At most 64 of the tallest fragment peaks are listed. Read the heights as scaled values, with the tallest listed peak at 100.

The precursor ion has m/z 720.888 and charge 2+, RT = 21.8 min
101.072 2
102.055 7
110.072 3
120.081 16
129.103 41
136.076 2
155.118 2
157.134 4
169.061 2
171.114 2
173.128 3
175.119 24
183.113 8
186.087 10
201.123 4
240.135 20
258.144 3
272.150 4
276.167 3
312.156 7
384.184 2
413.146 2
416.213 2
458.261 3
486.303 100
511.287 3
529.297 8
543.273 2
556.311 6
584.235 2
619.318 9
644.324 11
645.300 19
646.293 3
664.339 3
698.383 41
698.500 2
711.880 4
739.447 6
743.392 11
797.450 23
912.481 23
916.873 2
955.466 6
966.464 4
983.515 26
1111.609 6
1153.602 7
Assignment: LSEKADVPDPTLR
Conf.: 99%
PTMs: none
Elemental formula: C62H105N17O22
Intensity explained: 70%
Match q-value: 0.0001
Annotation: {"486.303": "y4", "698.383": "y6", "983.515": "y9", "175.119": "y1", "797.450": "y7", "912.481": "y8", "240.135": "internal-EK-H2O", "743.392": "b7", "644.324": "b6", "529.297": "b5", "183.113": "b2-H2O", "312.156": "b3-H2O", "102.055": "E immonium", "955.466": "b9", "556.311": "y10 2+", "1111.609": "y10", "201.123": "b2", "711.880": "p-H2O 2+", "458.261": "b4", "173.128": "a2", "258.144": "internal-EK", "511.287": "b5-H2O", "416.213": "internal-SEKA"}

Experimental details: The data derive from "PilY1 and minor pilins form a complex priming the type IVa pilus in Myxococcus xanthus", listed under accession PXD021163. Origin (species): Myxococcus xanthus DK 1622. Sample conditions: strain: DK1622 derivative. Digestion enzyme: trypsin. The mass spectrometer was Q Exactive.